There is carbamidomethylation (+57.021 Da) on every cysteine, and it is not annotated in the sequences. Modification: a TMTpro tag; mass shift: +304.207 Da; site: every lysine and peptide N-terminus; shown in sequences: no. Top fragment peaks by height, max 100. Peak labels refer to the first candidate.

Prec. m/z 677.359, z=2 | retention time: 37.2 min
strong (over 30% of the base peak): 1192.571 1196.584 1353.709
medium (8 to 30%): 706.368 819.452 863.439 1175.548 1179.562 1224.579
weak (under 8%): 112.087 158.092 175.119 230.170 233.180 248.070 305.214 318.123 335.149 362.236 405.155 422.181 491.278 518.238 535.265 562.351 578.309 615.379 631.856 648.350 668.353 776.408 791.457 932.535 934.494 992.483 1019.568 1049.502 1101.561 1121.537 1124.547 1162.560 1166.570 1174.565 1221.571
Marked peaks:
| m/z | ion |
|---|---|
| 112.087 | immonium R-NH3 |
| 158.092 | y1-NH3 |
| 175.119 | y1 |
| 305.214 | tag ion |
| 318.123 | y2-NH3 |
| 335.149 | y2 |
| 362.236 | b1 |
| 405.155 | y3-NH3 |
| 422.181 | y3 |
| 491.278 | b2 |
| 518.238 | y4-NH3 |
| 535.265 | y4 |
| 578.309 | b3 |
| 648.350 | y5 |
| 668.353 | prec-H2O++ |
| 706.368 | b4 |
| 776.408 | y6 |
| 791.457 | a5 |
| 819.452 | b5 |
| 863.439 | y7 |
| 932.535 | b6 |
| 992.483 | y8 |
| 1019.568 | b7 |
| 1353.709 | prec |
Peptide candidates:
* GESQILSCR	confident
PTMs: only the fixed ones | Calculated mass: 1352.7043 Da | Explained intensity: 40% | Backbone bonds with an ion: 8 of 8 | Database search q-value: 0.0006 | From protein: Urea transporter 1 (Slc14a1, P97689) | Taxon: Rattus norvegicus | Neutral mass: 1352.703 Da | Order taken from the database: none

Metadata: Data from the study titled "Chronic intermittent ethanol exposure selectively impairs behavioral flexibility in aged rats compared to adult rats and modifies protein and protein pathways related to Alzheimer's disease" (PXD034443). The sample comes from Rattus norvegicus. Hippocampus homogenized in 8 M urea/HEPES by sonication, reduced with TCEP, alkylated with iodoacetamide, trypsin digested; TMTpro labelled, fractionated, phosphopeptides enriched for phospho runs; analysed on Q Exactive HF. Conditions of this sample: material: hippocampus; time: aged (70 weeks old at start); tmt mix: ethanol gavage and water gavage rats; fraction: 19. Cleavage enzyme: trypsin. The data come from Q Exactive HF.